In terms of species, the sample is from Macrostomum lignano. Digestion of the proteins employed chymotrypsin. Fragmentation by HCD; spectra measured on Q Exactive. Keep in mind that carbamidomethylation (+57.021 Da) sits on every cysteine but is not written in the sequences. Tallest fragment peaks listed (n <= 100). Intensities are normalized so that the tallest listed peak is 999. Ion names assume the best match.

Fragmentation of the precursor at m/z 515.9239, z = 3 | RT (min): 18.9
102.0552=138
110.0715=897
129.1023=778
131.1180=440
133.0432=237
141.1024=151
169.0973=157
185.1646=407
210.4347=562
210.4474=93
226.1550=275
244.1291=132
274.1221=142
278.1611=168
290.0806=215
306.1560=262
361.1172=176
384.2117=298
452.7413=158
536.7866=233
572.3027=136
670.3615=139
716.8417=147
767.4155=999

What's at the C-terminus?
Glutamine, Q.

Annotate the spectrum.
244.13: y2 | 670.36: y6 | 767.42: y7 | 384.21: y7++ | 452.74: y8++ | 536.79: y10++ | 572.30: y11++ | 716.84: y13++ | 274.12: b2 | 141.10: AP-CO internal | 169.10: AP internal | 290.08: CE internal | 306.16: PAH internal | 361.12: CEA internal | 102.06: imm E | 110.07: imm H | 133.04: imm C(cam)

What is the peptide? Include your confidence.
1. ICEAPAHPAAQRPQ, probability 0.99

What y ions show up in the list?
y2, y6, y7, y8, y10, y11 and y13.

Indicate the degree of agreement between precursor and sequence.
m/z (calc) = 515.9245; error = -1.2 ppm.

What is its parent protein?
Ig-like domain-containing protein (A0A1I8I158), residues 163 to 176.